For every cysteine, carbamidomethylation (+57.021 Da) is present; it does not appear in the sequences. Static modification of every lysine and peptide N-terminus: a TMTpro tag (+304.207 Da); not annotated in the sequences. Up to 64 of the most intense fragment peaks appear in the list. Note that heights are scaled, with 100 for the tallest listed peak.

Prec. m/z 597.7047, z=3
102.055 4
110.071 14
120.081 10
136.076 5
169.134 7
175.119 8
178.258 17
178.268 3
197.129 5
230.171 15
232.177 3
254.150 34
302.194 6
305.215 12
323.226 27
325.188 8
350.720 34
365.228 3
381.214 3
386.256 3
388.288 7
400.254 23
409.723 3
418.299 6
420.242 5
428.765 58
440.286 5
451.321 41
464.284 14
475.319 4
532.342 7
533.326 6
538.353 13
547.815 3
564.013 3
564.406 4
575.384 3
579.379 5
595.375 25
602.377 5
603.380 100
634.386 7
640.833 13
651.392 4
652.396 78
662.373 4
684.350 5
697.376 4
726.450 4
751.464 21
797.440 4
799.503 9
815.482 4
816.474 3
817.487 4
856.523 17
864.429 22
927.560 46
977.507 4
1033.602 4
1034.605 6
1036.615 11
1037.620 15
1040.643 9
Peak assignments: 451.321 is y1 +K; 538.353 is y2 +S; 595.375 is y3 +G; 652.396 is y4 +G; 751.464 is y5 +V; 475.319 is b2 +GL; 532.342 is b3 +G; 603.380 is b4 +A; 799.503 is b6 +PV; 856.523 is b7 +G; 927.560 is b8 +A; 1040.643 is b9 +L; 634.386 is y4-H2O; 575.384 is a4; 169.134 is int(PV-CO); 197.129 is int(PV); 254.150 is int(PVG); 325.188 is int(GAPV); 305.215 is cleaved tag
Plausible peptides: {"GLGAPVGALVGGSK": 0.99}
Mods: only the fixed ones
Chemical formula: C68[13C]14H141N17[15N]4O22
Calculated mass: 1790.0911 Da
Precursor mass error: +0.6 ppm
Explained intensity: 52%
Cleavages seen: 11 of 13
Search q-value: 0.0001
Protein's organism: Mus musculus
Measured neutral mass: 1790.092 Da
Order not shown by the fragments: G1-L2, P5-V6

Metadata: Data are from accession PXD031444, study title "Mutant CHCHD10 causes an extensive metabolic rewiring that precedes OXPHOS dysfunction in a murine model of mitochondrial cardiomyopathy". The sample derives from Mus musculus. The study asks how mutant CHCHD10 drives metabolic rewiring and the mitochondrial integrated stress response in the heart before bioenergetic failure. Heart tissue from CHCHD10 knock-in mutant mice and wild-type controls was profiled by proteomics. The sample was digested using trypsin. Fragment spectra were generated by HCD and measured on Orbitrap Fusion Lumos.